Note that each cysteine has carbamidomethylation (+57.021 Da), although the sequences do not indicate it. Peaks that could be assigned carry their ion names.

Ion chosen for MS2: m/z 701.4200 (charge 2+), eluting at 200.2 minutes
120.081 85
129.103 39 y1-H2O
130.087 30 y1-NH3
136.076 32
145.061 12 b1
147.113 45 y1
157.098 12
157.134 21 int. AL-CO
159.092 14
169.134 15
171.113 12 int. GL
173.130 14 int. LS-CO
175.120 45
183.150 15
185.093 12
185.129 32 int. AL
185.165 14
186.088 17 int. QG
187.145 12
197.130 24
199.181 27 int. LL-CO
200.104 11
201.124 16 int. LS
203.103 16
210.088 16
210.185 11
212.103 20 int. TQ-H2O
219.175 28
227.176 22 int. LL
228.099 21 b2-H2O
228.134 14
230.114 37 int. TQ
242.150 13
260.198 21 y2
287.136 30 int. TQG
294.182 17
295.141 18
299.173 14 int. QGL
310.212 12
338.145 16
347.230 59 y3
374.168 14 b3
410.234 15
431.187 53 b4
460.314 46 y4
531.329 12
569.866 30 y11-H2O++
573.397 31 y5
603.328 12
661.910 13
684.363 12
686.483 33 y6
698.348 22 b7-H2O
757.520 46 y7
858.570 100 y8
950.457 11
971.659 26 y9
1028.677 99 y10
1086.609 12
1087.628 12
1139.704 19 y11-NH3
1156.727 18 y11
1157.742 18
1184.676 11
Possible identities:
1. (carb)-TTQGLTALLLSLK (confident)
Modified residues: carbamylation on the N-terminus
Explained intensity: 64%
Cleavages seen: 12 of 12

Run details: Taxon: Homo sapiens. Conditions of this sample: run type: fraction series; strain: HEK293; material: cells; dose: 250 µg peptide; fraction: 05. Protease for the digest: trypsin. Fragmented using HCD.